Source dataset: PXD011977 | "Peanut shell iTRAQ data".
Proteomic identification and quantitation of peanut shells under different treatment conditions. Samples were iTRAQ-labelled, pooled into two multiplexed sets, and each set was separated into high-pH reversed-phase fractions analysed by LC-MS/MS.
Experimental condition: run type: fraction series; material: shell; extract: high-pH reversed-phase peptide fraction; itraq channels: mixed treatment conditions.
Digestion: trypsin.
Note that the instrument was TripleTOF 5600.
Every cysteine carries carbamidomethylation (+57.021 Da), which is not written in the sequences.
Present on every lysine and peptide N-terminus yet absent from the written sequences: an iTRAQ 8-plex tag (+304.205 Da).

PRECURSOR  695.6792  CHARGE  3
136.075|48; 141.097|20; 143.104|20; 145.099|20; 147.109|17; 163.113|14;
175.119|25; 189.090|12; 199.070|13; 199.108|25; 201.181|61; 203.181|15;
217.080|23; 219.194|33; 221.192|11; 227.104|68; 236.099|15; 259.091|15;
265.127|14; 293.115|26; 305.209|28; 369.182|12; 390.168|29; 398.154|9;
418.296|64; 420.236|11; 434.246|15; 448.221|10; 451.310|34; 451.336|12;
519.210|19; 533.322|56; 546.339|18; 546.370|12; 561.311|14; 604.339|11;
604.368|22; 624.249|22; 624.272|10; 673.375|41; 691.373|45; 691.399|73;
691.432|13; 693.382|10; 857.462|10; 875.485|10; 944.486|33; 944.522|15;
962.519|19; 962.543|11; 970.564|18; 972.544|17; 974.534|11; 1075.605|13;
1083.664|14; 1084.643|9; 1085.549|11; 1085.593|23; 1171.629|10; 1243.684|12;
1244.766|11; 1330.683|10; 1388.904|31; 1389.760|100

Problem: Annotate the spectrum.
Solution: {"Y immonium": 136.08, "y2-H2O+": 217.08, "int(PEY)": 390.17, "y3+": 398.15, "b1+": 418.30, "int(PEYE)": 519.21, "b2+": 533.32, "b3+": 604.37, "y5+": 624.25, "b4-H2O+": 673.38, "b4+": 691.40, "b6-H2O+": 857.46, "b6+": 875.49, "b7-H2O+": 944.49, "b7+": 962.52, "b8+": 1075.61, "b11-H2O+": 1330.68}

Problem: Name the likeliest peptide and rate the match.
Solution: LDASPSSLGESIPEYES
P(correct): 0.99
Runners-up: nothing close

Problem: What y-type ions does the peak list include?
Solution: y3 and y5.

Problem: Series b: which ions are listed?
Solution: b1, b2, b3, b4, b6, b7 and b8.

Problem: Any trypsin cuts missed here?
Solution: No missed cleavages.